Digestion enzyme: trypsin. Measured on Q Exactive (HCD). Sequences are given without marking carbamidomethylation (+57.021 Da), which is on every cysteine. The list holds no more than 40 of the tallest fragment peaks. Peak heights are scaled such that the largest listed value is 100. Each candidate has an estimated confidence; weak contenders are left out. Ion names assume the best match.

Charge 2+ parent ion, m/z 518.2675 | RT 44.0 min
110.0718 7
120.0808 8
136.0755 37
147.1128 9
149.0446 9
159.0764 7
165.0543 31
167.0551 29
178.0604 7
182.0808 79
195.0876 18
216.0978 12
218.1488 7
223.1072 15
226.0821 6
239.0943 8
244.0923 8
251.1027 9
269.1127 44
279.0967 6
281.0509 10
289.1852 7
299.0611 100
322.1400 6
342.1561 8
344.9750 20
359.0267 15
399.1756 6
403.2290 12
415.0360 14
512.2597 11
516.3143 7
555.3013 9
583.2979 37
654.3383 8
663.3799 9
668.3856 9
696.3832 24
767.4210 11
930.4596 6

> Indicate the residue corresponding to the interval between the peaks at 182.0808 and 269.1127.
The spacing of 87.0319 matches serine (S), whose residue mass is 87.0320.

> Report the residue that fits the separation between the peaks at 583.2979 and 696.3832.
The difference is 113.0853, which corresponds to leucine or isoleucine (L/I), residue mass 113.0841.

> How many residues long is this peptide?
10 residues.

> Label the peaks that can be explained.
mz,ion
182.0808,y1+ +Y
269.1127,y2+ +S
195.0876,b2+ +GH
342.1561,b3+ +F
399.1756,b4+ +G
512.2597,b5+ +L
583.2979,b6+ +A
696.3832,b7+ +L
767.4210,b8+ +A
251.1027,y2-H2O+
322.1400,y3-H2O+
555.3013,a6+
668.3856,a7+
159.0764,internal-AS
110.0718,immonium H
120.0808,immonium F
136.0755,immonium Y

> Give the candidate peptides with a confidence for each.
GHFGLALASY
Probability correct: 99%
Other possibilities: none close

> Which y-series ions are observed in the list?
y1 and y2.